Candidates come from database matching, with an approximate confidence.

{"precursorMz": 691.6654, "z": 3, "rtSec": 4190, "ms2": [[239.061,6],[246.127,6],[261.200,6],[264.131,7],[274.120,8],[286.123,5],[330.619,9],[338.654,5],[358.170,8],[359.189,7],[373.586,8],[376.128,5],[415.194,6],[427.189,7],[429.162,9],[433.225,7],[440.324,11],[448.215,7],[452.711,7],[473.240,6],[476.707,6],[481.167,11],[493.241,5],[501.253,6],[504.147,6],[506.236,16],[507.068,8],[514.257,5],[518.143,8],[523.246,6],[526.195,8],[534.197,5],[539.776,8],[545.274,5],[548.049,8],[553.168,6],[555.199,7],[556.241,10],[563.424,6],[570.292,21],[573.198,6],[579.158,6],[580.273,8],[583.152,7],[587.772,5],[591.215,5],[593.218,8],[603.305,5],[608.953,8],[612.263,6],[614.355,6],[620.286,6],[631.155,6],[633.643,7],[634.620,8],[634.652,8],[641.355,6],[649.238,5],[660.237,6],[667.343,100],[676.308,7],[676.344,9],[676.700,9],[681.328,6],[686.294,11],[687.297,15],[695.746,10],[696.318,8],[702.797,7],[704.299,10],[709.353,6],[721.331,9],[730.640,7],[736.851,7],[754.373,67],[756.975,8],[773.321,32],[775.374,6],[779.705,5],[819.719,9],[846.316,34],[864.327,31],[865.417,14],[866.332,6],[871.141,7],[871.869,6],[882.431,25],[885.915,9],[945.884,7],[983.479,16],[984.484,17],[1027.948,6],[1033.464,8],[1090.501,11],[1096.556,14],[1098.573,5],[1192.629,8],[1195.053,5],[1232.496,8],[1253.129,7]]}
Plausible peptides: {"SGAC[+57.0215]GTGLC[+57.0215]LLTQSPPYYK": 0.99}
Modifications: carbamidomethylation on C4 and carbamidomethylation on C9; Molecular formula: C90H141N23O29S2; Monoisotopic mass: 2071.9707 Da; Precursor mass error: +1.8 ppm; Backbone bonds with an ion: 12 of 18; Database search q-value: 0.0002; From protein: trypsin (LOC113057136, A0A6P6L670); Location: 156-174; Order taken from the database: S1-C4, G5-T6, Y17-K19
Assigned peaks:
y3 +YYK	473.240
y4 +P	570.292
y5 +P	667.343
y6 +S	754.373
y7 +Q	882.431
y8 +T	983.479
y9 +L	1096.556
b4	376.128
b6 +GT	534.197
b7 +G	591.215
b8 +L	704.299
b9 +C[+57.0215]	864.327
b11 +LL	1090.501
y7-NH3	865.417
y9-H2O²⁺	539.776
y10-NH3	1192.629
y11-H2O²⁺	676.344
y18-H2O²⁺	984.484
b7-H2O	573.198
b8-H2O	686.294
b9-H2O	846.316
a8	676.308
int. LC[+57.0215]-CO	246.127
int. LC[+57.0215]	274.120

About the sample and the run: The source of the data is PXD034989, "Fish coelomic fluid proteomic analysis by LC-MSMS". The digestion used trypsin. Data acquired on timsTOF Pro.